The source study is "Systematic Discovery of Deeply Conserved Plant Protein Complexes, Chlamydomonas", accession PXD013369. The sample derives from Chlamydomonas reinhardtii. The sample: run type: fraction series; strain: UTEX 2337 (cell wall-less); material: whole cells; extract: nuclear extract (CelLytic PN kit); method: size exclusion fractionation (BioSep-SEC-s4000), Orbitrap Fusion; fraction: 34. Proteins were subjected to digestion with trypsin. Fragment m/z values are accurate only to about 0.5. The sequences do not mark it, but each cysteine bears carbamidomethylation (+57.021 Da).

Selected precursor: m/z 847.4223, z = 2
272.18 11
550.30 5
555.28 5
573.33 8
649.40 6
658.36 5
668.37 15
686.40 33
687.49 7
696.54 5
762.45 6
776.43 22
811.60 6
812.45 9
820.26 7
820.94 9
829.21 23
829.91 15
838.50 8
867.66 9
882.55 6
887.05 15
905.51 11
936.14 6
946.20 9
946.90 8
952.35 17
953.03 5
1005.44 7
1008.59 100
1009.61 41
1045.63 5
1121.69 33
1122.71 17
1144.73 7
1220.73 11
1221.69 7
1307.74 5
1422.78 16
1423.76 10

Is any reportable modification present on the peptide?
No, none to report.

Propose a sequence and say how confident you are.
GEASEVLPVYVYDPR
Confidence: firm, 99%

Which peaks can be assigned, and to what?
  272.18 y2
  550.30 y4
  555.28 b6-H2O
  573.33 b6
  649.40 y5
  658.36 a7
  668.37 b7-H2O
  686.40 b7
  687.49 b7 iso1
  812.45 y6
  838.50 precursor-H2O++
  882.55 b9
  1008.59 y8
  1009.61 y8 iso1
  1045.63 b10
  1121.69 y9
  1122.71 y9 iso1
  1144.73 b11
  1220.73 y10
  1221.69 y10 iso1
  1307.74 b12
  1422.78 b13
  1423.76 b13 iso1

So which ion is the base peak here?
m/z 1008.59 is due to y8, that is, the last 8 residues (PVYVYDPR), charge 1+.